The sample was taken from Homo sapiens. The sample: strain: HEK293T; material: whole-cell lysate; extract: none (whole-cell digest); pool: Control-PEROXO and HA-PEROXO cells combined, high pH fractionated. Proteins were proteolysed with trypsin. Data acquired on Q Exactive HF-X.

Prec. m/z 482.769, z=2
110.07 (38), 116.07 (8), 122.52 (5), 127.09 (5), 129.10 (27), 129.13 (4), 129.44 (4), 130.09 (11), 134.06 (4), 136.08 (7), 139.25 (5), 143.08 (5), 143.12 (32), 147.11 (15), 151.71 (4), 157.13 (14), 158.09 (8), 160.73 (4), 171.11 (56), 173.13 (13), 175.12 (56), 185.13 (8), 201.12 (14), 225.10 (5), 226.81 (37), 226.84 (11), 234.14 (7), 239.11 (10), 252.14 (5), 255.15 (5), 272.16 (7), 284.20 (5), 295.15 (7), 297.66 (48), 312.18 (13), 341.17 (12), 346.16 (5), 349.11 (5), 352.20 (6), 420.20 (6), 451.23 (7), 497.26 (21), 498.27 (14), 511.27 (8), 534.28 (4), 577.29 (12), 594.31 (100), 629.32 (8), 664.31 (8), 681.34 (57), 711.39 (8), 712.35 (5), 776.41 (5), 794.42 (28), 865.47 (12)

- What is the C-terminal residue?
  Arginine, i.e. R.

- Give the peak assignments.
  - 110.07: immonium H
- 143.12: a2
- 157.13: internal AL-CO
- 158.09: y1-NH3
- 171.11: b2
- 173.13: internal LS-CO
- 175.12: y1
- 185.13: internal AL
- 201.12: internal LS
- 272.16: internal ALS
- 284.20: b3
- 295.15: y2-NH3
- 297.66: y5++
- 312.18: y2
- 341.17: y6++
- 420.20: internal PGQH
- 497.26: y4
- 577.29: y5-NH3
- 594.31: y5
- 664.31: y6-NH3
- 681.34: y6
- 776.41: y7-H2O
- 794.42: y7
- 865.47: y8

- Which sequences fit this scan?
  VALSPGQHR (confidence 0.99)

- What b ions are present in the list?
  b2 and b3.

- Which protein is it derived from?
  Phosphoribosylformylglycinamidine synthase (PFAS, O15067), residues 854 to 862.